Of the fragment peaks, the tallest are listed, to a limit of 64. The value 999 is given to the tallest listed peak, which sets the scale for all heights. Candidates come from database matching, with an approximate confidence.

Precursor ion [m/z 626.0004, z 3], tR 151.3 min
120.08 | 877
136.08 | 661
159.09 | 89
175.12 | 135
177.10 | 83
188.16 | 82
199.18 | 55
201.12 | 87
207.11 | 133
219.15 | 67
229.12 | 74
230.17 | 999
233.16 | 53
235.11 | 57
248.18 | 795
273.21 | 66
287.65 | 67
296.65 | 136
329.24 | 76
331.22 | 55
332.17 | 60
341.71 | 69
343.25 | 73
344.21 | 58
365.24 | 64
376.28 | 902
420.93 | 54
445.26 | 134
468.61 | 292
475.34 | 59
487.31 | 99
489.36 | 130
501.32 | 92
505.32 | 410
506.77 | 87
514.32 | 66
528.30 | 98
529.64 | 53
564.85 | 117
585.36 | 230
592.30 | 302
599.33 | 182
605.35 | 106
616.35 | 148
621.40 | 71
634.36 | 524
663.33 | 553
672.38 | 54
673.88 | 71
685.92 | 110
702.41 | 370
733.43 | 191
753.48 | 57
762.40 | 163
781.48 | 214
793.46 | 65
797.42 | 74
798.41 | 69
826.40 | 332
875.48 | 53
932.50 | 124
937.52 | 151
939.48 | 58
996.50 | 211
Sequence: [+229.1629]-NTM[+15.9949]AYIGFVEEK[+229.1629], 0.99
Formula: C79[13C]8H136N16[15N]2O25S
Calculated mass: 1874.9854 Da
Matched intensity: 63%
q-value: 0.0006
Protein: PDZ and LIM domain protein 5 (PDLIM5, Q96HC4)
Organism: Homo sapiens
Residues whose order the peaks leave open: none
Peaks accounted for:
- imm F, 120.08
- imm Y, 136.08
- int VE-CO, 201.12
- int AY-CO, 207.11
- int VE, 229.12
- intact tag, 230.17
- int AY, 235.11
- b1, 344.21
- y1, 376.28
- b2, 445.26
- y2-H2O, 487.31
- y2, 505.32
- b3-CH4SO, 528.30
- b3, 592.30
- b4-CH4SO, 599.33
- y3-H2O, 616.35
- y3, 634.36
- b4, 663.33
- y4, 733.43
- b5-CH4SO, 762.40
- b5, 826.40
- b6-CH4SO, 875.48
- b7-CH4SO, 932.50
- y6, 937.52
- b6, 939.48
- b7, 996.50

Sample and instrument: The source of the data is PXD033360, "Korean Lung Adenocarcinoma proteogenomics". Organism(s): Homo sapiens. Conditions of this sample: material: lung tissue; clinical group: never-smoker lung adenocarcinoma without EGFR or ALK alteration; extract: tryptic peptides, high-pH reversed-phase fraction, global proteome; fraction: 22. The peptides result from digestion with trypsin. Acquisition: HCD on Q Exactive.